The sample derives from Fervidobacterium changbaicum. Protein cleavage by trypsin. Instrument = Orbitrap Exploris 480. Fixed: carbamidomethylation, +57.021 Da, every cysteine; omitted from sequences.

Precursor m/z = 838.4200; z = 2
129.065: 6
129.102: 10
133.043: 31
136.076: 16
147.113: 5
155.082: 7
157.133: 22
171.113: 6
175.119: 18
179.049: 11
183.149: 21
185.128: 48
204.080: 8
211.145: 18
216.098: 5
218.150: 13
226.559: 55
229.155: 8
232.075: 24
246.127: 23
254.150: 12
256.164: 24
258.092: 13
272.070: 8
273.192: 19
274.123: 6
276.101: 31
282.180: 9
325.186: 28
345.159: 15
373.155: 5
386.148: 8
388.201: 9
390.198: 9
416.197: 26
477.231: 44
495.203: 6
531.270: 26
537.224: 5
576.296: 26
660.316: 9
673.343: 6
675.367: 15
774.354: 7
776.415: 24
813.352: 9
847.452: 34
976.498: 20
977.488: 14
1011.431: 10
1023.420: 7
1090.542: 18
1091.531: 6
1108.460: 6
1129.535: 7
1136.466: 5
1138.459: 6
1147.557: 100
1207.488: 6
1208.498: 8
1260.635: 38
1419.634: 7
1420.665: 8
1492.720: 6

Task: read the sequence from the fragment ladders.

For the precursor at m/z 838.4200 in charge state 2+, the neutral mass is 1674.825 Da.

Starting from water plus a proton (19.018), the y series reads from the C-terminus:
y1 147.113: +128.095 = K
y2 218.150: +71.037 = A
y4 390.198: +172.048 = a gap that fits D + G (order open)
y5 477.231: +87.033 = S
y6 576.296: +99.065 = V
y7 675.367: +99.071 = V
y8 776.415: +101.048 = T
y9 847.452: +71.037 = A
y10 976.498: +129.046 = E
y11 1090.542: +114.044 = N
y12 1147.557: +57.015 = G
y13 1260.635: +113.078 = L/I
y14 1420.665: +160.030 = C(+57.02)
Taking the last y ion from MH+ leaves 255.17 = a gap that fits R + V (order open)

b series, N-terminal residue first, counted from a proton (1.007):
b2 185.128: +184.121 = a gap that fits A + L/I (order open)
b3 256.164: +71.036 = A
b4 416.197: +160.033 = C(+57.02)

The steps fix <gap 184.121>ACLGNEATVVS<gap 172.048>AK, where a mass stands for residues that they leave open. Leu and Ile weigh the same, so both are written L.

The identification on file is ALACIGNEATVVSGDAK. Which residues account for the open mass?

AL accounts for the 184.121 gap (calc. 184.121).
GD accounts for the 172.048 gap (calc. 172.048).
Total: 1674.825 Da calculated, 1674.825 Da from the precursor.

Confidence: very strong
Peak labels: 1147.557 (y12) | 185.128 (b2) | 477.231 (y5) | 1260.635 (y13) | 847.452 (y9) | 133.043 (Imm-C(cam)) | 576.296 (y6) | 416.197 (b4) | 232.075 (internal AC) | 776.415 (y8) | 256.164 (b3) | 246.127 (internal CI-CO) | 157.133 (a2) | 976.498 (y10) | 1090.542 (y11) | 675.367 (y7) | 345.159 (internal LAC) | 218.150 (y2) | 129.102 (y1-H2O) | 388.201 (a4) | 390.198 (y4) | 1420.665 (y14) | 204.080 (internal AC-CO) | 171.113 (internal IG) | 274.123 (internal CI) | 147.113 (y1)